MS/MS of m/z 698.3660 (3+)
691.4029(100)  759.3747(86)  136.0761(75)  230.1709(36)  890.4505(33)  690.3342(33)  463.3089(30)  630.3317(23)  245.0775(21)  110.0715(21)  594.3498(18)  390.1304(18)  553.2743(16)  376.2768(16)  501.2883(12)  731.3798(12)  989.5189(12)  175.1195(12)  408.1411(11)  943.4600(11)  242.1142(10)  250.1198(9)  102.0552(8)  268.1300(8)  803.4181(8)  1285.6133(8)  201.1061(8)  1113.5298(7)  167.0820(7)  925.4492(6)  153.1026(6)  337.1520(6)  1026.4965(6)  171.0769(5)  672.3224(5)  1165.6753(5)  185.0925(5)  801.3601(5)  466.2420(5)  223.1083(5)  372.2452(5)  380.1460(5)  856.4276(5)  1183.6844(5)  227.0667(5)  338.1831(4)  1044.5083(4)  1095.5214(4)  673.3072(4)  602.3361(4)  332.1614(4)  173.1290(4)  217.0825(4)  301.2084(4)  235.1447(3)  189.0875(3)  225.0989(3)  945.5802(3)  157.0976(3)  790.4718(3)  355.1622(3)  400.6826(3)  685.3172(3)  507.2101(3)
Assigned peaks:
691.40	y4
759.37	b5
230.17	cleaved tag
463.31	y2
630.33	b4
594.35	y3
376.28	y1
501.29	b3
731.38	a5
943.46	b7
102.06	imm. E
1285.61	b11-18
1113.53	b9-18
167.08	PS-18 internal
925.45	b7-18
1026.50	b8-18
171.08	ST-18 internal
185.09	PS internal
372.25	b2
856.43	b6
1044.51	b8
602.34	a4
301.21	b1
189.09	ST internal
157.10	PS-28 internal
790.47	y5
ID: [+229.1629]-AAEEEPSTSATVPMSK[+229.1629]
Certainty: near certain
Runners-up: none
Mods: a TMT 6/10/11-plex tag on the N-terminus and a TMT 6/10/11-plex tag on K16; Theoretical neutral mass: 2092.0764 Da; Precursor error: -0.1 ppm; Share of listed intensity explained: 52%; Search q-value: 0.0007; Neutral mass: 2092.076 Da; Order not fixed by the main ion series: S9-T11

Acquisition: Organism(s): Homo sapiens. Sample conditions: strain: iPSC line with NKX2-1 GFP and SFTPC tdTomato reporters; material: iPSC-derived alveolar epithelial type 2 cells; genotype: doxycycline-inducible KRAS G12D in AAVS1; extract: whole proteome; tmt mix: doxycycline vs vehicle. Enzymatic digestion was performed using trypsin. The instrument in this experiment was Q Exactive HF-X. Charge deconvolution was applied to those fragments whose charge was readable.